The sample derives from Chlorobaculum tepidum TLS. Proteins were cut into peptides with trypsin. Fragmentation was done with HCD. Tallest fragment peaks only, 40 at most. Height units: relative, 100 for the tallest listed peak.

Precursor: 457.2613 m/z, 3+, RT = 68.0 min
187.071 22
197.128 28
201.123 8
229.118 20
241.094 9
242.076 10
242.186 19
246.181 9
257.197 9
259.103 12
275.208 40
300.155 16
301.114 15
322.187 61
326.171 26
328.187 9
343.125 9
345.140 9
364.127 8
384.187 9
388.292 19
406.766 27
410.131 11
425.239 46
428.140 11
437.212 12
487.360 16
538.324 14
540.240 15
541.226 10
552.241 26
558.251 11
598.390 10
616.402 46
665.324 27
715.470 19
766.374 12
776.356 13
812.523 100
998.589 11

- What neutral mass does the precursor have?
  Taking the proton mass 1.00728 off the m/z and then multiplying by 3 gives 1368.762 Da.

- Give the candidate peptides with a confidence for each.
  LGSNGEPVEVIKK
ID confidence: 0.99

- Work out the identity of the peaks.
  y2 275.208 | y3 388.292 | y4 487.360 | y5 616.402 | y6 715.470 | y7 812.523 | y7++ 406.766 | y9 998.589 | b6 558.251 | y2-H2O 257.197 | y5-H2O 598.390 | b6-H2O 540.240 | b6-NH3 541.226 | internal GE 187.071 | internal PV 197.128 | internal VE-CO 201.123 | internal VE 229.118 | internal GSN-H2O 241.094 | internal IK 242.186 | internal GSN 259.103 | internal NGE 301.114 | internal EPV 326.171 | internal VEV 328.187 | internal PVEV 425.239 | internal PVEVI 538.324

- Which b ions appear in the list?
  b6.

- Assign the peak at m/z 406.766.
  m/z 406.766 is identified as y7++, representing the last 7 residues (PVEVIKK), charge 2+.

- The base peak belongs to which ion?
  Ion: y7. m/z: 812.523. Corresponds to the last 7 residues (PVEVIKK), charge 1+.